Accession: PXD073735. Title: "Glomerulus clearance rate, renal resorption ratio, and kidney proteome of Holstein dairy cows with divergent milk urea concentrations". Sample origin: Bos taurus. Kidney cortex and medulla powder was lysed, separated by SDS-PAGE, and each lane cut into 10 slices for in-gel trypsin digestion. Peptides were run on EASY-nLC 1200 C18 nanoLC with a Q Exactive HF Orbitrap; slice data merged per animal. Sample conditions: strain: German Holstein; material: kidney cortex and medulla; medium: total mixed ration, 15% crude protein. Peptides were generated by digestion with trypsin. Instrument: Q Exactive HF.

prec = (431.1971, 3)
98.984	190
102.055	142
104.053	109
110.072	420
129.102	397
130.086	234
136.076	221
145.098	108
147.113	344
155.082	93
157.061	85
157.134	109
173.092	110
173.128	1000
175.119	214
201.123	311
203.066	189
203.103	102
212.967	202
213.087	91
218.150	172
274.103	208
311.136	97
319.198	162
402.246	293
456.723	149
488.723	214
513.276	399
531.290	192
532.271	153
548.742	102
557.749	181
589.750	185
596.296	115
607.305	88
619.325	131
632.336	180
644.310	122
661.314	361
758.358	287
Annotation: Imm-M = 104.053, Imm-H = 110.072, y1-H2O = 129.102, y1-NH3 = 130.086, internal TA-CO = 145.098, y1 = 147.113, internal TA-H2O = 155.082, internal TA = 173.092, a2 = 173.128, b2 = 201.123, internal SD = 203.066, y2 = 218.150, internal SDA = 274.103, y3 = 319.198, y9-CH4SO^2 = 456.723, y9^2 = 488.723, y5 = 513.276, y11-CH4SO^2 = 557.749, y11^2 = 589.750, y6 = 644.310, y7 = 758.358
Sequences that fit:
  ISDAM[Oxidation]NMGHTAK	very strong
Formula: C51H86N16O19S2; Error: -0.1 ppm; Source protein: Ubiquinone biosynthesis protein COQ9, mitochondrial (COQ9, Q2NL34); Position in protein: 278-289; Protein's organism: Bos taurus; Neutral mass: 1290.569 Da